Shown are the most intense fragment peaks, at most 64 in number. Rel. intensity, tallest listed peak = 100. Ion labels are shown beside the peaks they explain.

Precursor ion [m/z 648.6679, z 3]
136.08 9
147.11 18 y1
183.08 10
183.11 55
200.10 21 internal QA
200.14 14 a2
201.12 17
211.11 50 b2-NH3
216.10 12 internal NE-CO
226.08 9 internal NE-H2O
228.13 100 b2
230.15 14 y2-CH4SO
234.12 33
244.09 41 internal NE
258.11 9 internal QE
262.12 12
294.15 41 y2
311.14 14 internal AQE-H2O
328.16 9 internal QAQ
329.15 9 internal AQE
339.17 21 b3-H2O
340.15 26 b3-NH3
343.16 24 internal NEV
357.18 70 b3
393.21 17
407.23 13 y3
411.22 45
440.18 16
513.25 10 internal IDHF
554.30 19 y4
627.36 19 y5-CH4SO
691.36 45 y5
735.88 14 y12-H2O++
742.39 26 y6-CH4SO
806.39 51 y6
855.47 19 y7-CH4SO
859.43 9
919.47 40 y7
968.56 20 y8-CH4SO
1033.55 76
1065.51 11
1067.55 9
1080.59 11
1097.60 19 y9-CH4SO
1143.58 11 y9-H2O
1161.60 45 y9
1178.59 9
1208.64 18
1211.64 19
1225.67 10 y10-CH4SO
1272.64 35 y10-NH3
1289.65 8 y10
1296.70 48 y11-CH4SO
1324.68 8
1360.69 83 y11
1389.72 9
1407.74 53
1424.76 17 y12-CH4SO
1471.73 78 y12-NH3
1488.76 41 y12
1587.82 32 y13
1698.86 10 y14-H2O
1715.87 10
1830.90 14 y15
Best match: LNEVQAQELIDHFIM(ox)K
How sure: near certain
Mods: oxidation on M15 | Formula: C86H138N22O27S | Theoretical neutral mass: 1942.9822 Da | Precursor mass error: -0.2 ppm | Cleavages seen: 14 of 15 | Order not shown by the fragments: E8-L9

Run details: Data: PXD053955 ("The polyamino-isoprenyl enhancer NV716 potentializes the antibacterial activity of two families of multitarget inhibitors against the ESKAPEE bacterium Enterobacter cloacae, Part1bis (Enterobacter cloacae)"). The sample analysed here came from Enterobacter cloacae. Experimental condition: strain: ATCC 23355; material: cell lysate; extract: streptavidin enrichment of click-labelled proteins. Proteins were subjected to digestion with trypsin. Spectra from Q Exactive Plus. Fragment m/z values are singly charged equivalents where a charge could be assigned, and as recorded otherwise.